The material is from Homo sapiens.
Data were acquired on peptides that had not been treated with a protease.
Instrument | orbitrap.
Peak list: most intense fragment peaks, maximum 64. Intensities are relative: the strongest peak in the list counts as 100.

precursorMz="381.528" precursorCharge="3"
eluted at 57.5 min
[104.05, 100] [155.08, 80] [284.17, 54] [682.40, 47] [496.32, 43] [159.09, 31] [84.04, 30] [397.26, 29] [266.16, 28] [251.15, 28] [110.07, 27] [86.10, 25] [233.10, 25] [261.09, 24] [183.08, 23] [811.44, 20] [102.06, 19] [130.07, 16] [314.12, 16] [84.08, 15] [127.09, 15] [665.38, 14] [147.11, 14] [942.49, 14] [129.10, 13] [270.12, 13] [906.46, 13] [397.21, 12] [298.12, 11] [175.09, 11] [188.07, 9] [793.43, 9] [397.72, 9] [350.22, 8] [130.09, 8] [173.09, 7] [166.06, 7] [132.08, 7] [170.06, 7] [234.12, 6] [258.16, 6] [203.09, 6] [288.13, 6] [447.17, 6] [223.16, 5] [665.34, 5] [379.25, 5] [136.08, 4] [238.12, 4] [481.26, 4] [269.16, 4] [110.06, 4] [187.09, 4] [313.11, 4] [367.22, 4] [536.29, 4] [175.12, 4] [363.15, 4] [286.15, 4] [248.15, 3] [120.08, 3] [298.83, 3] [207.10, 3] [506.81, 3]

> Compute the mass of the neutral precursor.
1141.562 Da [(m/z − 1.00728) × 3].

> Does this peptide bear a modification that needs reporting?
None.

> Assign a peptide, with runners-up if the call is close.
EAMEWVIHK
Assignment confidence: 99%

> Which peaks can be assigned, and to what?
Imm-K-NH3 = 84.08; Imm-L/I = 86.10; a1 = 102.06; Imm-M = 104.05; Imm-H = 110.07; y1-H2O = 129.10; y1-NH3 = 130.09; y1 = 147.11; Imm-W = 159.09; a2 = 173.09; int AM-CO = 175.09; b2-H2O = 183.08; int AM = 203.09; int IH-CO = 223.16; int ME-CO = 233.10; int IH = 251.15; int WV-CO = 258.16; int ME = 261.09; y2-H2O = 266.16; y2 = 284.17; int WV = 286.15; b3-H2O = 314.12; int VIH = 350.22; y3-H2O = 379.25; y3 = 397.26; int MEW = 447.17; y4 = 496.32; y5-NH3 = 665.38; y5 = 682.40; y6-H2O = 793.43; y6 = 811.44; y7 = 942.49

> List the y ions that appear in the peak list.
y1, y2, y3, y4, y5, y6 and y7.

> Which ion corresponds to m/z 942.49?
The ion observed at m/z 942.49 is y7. It represents the last 7 residues (MEWVIHK), charge 1+.

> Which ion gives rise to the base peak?
At m/z 104.05: Imm-M, corresponding to the immonium ion of methionine.

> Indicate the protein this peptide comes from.
PRELI domain containing protein 3B (PRELID3B, Q9Y3B1), residues 158 to 166.